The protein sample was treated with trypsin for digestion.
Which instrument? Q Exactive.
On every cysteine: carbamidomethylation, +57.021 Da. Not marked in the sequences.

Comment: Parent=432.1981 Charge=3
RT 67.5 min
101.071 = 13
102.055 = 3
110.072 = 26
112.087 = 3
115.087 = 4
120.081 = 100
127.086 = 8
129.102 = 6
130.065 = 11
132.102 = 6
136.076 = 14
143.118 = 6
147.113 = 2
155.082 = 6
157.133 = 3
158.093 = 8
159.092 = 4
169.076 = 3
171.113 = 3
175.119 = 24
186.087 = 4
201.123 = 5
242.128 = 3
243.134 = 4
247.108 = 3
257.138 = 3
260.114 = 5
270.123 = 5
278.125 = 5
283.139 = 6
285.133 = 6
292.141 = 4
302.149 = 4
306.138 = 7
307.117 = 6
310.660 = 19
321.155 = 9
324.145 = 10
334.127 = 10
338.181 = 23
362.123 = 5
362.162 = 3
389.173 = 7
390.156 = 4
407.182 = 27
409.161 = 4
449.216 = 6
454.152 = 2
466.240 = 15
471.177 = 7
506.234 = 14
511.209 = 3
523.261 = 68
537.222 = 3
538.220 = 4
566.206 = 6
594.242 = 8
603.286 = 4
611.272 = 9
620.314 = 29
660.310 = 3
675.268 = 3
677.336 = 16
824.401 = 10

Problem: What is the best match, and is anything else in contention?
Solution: M[+15.9949]WHFGPGQYR, fairly confident

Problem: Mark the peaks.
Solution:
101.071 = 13 imm. Q
102.055 = 3 n/a
110.072 = 26 imm. H
112.087 = 3 imm. R-NH3
115.087 = 4 n/a
120.081 = 100 imm. F
127.086 = 8 GP-CO internal
129.102 = 6 n/a
130.065 = 11 n/a
132.102 = 6 n/a
136.076 = 14 imm. Y
143.118 = 6 n/a
147.113 = 2 n/a
155.082 = 6 GP internal
157.133 = 3 n/a
158.093 = 8 y1-NH3
159.092 = 4 imm. W
169.076 = 3 n/a
171.113 = 3 n/a
175.119 = 24 y1
186.087 = 4 GQ internal
201.123 = 5 n/a
242.128 = 3 n/a
243.134 = 4 n/a
247.108 = 3 n/a
257.138 = 3 HF-CO internal
260.114 = 5 n/a
270.123 = 5 b2-CH4SO
278.125 = 5 n/a
283.139 = 6 PGQ internal
285.133 = 6 HF internal
292.141 = 4 n/a
302.149 = 4 y5-NH3++
306.138 = 7 n/a
307.117 = 6 n/a
310.660 = 19 y5++
321.155 = 9 y2-NH3
324.145 = 10 WH internal
334.127 = 10 n/a
338.181 = 23 y2
362.123 = 5 n/a
362.162 = 3 n/a
389.173 = 7 n/a
390.156 = 4 n/a
407.182 = 27 b3-CH4SO
409.161 = 4 n/a
449.216 = 6 y3-NH3
454.152 = 2 n/a
466.240 = 15 y3
471.177 = 7 b3
506.234 = 14 y4-NH3
511.209 = 3 n/a
523.261 = 68 y4
537.222 = 3 n/a
538.220 = 4 n/a
566.206 = 6 n/a
594.242 = 8 n/a
603.286 = 4 y5-NH3
611.272 = 9 b5-CH4SO
620.314 = 29 y5
660.310 = 3 y6-NH3
675.268 = 3 b5
677.336 = 16 y6
824.401 = 10 y7

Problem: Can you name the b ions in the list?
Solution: b3 and b5.